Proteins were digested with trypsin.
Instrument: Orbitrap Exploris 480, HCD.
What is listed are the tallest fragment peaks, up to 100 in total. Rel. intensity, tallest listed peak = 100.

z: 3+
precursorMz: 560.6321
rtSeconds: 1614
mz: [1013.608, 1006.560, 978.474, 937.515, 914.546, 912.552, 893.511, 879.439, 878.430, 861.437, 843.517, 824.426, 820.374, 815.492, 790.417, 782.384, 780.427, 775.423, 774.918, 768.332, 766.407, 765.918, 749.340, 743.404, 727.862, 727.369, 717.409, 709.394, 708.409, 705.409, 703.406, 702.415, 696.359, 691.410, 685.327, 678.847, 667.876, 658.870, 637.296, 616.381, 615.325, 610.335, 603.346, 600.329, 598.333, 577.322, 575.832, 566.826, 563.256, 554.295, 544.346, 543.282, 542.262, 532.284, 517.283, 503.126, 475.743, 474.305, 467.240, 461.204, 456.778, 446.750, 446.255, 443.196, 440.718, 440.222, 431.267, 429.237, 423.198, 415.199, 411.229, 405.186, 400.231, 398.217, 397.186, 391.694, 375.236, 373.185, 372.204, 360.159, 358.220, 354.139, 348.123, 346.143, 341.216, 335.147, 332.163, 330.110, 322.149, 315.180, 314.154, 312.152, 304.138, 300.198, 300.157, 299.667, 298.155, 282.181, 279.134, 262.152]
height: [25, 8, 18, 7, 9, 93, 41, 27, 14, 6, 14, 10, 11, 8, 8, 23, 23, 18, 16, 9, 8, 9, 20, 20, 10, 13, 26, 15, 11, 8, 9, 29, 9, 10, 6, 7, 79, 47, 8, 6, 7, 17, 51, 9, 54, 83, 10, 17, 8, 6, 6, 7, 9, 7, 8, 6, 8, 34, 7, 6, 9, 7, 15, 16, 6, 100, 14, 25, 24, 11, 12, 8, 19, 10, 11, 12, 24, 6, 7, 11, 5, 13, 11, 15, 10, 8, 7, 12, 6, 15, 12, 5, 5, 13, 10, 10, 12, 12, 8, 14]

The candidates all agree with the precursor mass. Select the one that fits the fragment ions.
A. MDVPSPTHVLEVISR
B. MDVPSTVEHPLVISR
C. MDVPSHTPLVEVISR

C, sequence MDVPSHTPLVEVISR.

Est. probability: 99%
Peak assignments: 912.552 (y8+), 667.876 (y12++), 603.346 (y5+), 658.870 (y12-H2O++), 474.305 (y4+), 702.415 (y6+), 717.409 (y13++), 429.237 (EVIS internal), 1013.608 (y9+), 375.236 (y3+), 423.198 (PSHT internal), 978.474 (b9+), 775.423 (y14++ isotope), 566.826 (y10-H2O++), 774.918 (y14++), 443.196 (b4+), 346.143 (b3+), 262.152 (y2+), 708.409 (y13-H2O++), 415.199 (a4+), 575.832 (y10++), 456.778 (y8++), 765.918 (y14-H2O++), 768.332 (b7+), 766.407 (y14-NH3++), 815.492 (y7+), 322.149 (PSH internal), 304.138 (PSH-H2O internal)